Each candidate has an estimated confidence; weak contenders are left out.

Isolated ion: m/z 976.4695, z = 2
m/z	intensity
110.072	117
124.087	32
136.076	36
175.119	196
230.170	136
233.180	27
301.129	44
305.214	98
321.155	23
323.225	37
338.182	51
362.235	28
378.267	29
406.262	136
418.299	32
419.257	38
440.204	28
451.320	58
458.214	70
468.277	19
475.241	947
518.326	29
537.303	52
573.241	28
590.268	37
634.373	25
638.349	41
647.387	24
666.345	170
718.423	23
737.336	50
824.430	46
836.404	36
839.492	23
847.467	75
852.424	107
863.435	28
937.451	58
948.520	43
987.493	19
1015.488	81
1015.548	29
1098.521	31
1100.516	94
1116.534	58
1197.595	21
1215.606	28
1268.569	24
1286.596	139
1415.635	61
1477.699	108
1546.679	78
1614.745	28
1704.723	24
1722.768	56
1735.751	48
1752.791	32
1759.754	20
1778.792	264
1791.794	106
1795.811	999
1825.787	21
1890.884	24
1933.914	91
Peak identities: y1 +R = 175.119 | y2 +Y = 338.182 | y3 +H = 475.241 | y4 +D = 590.268 | y5 +F = 737.336 | y6 +V = 836.404 | y7 +T = 937.451 | y8 +Y = 1100.516 | y9 +W = 1286.596 | y10 +E = 1415.635 | y11 +M = 1546.679 | b1 +(+304.21)-T = 406.262 | b2 +M = 537.303 | b3 +E = 666.345 | b4 +W = 852.424 | b5 +Y = 1015.488 | b6 +T = 1116.534 | b7 +V = 1215.606 | b9 +FD = 1477.699 | b10 +H = 1614.745 | y2-NH3 = 321.155 | y3-NH3 = 458.214 | y4-NH3 = 573.241 | b6-H2O = 1098.521 | b7-H2O = 1197.595 | a1 = 378.267 | a3 = 638.349 | a4 = 824.430 | a5 = 987.493 | int(HY) = 301.129 | immonium H = 110.072 | immonium Y = 136.076 | cleaved tag = 305.214
Sequence: (+304.21)-TMEWYTVFDHYR, probability 0.99
Mods: a TMTpro tag on the N-terminus; Elemental formula: C85[13C]7H127N19[15N]2O24S; Calculated monoisotopic mass: 1950.9259 Da; Mass error: -0.7 ppm; Bond coverage: 11 of 11; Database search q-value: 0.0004; Species: Python bivittatus; Residues the ladder does not order: none

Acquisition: The analysed material came from Python bivittatus. Recorded for this sample: material: heart ventricle tissue; mixed: pooled feeding timepoints (TMT multiplex). Proteins were digested with trypsin. Data were collected on Q Exactive HF-X. Fragments with a clear isotope pattern were recalculated as singly charged ions.